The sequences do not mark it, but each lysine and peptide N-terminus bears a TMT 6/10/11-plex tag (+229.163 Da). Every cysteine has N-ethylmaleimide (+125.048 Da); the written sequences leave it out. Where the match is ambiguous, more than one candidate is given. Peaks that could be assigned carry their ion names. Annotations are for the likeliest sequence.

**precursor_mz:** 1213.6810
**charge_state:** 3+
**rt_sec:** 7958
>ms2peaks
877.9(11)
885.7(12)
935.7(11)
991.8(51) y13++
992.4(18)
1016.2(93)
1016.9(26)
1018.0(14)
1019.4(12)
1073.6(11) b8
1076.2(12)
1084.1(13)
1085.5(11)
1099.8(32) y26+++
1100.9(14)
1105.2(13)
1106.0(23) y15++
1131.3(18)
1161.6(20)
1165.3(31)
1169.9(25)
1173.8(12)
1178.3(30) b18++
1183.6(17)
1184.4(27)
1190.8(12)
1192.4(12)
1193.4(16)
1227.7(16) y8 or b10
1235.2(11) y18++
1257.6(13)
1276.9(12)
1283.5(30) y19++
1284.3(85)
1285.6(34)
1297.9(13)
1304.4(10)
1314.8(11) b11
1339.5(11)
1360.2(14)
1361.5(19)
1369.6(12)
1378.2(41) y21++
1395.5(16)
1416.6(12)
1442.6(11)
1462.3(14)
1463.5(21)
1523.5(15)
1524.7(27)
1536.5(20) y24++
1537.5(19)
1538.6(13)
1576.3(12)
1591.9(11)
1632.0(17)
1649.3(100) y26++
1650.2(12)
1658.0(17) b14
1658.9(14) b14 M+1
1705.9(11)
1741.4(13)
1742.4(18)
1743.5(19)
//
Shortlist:
- LPQFGISTPGSDLDINIKGPQVCGELK, 0.99
Modifications: only the fixed ones | Chemical formula: C155[13C]12H271N36[15N]3O48S | Monoisotopic mass: 3637.9998 Da | Error: +5.9 ppm | Cleavages seen: 9 of 26 | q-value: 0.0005 | Species: Mus musculus

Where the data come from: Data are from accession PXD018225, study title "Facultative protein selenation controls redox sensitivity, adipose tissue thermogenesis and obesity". The biological material was derived from Mus musculus. enzyme=trypsin. Precursors were fragmented using CID; instrument: LTQ Orbitrap Velos. Fragment tolerance: 0.5 m/z.